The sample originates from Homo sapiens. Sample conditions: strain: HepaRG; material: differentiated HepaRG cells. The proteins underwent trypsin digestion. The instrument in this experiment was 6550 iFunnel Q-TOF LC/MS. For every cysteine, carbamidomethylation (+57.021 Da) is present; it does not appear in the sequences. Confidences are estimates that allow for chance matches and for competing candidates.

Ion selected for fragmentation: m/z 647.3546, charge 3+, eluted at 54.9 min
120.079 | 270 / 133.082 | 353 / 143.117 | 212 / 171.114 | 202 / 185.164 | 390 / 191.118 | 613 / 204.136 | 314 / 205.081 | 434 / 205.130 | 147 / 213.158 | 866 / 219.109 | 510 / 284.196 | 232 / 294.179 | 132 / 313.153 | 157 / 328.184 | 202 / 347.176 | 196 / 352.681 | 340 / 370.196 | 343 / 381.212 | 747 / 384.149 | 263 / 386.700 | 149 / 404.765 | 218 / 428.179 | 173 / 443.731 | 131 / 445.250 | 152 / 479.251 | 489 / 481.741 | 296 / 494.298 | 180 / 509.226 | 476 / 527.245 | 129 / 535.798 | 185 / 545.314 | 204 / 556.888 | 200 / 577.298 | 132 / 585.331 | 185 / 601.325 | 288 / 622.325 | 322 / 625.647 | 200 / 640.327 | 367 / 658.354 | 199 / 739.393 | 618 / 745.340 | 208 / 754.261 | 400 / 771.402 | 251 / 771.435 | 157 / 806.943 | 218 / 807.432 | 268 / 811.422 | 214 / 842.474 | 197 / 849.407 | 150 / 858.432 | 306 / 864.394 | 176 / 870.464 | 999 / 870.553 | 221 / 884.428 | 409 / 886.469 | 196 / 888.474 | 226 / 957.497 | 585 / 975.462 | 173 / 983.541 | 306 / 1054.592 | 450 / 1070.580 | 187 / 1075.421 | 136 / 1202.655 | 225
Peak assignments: F immonium at 120.079, a2+ at 185.164, b2+ at 213.158, ALV internal at 284.196, y2+ at 294.179, b3+ at 328.184, y3+ at 381.212, y4+ at 494.298, y10++ at 601.325, b6-H2O+ at 622.325, b6+ at 640.327, b7+ at 739.393, y6+ at 771.402, y14++ at 806.943, y7+ at 870.464, b8+ at 886.469, b9+ at 957.497, y8+ at 983.541, y9+ at 1054.592, b10+ at 1070.580
Candidate peptides: {"VLDPNTVFALVNYISFK": "99%"}
Monoisotopic mass: 1939.0455 Da; Error: -1.8 ppm; Matched intensity: 41%; Bonds covered: 11 of 16; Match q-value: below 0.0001; Order not fixed by the main ion series: V1-L2, P4-T6, N12-Y13, F16-K17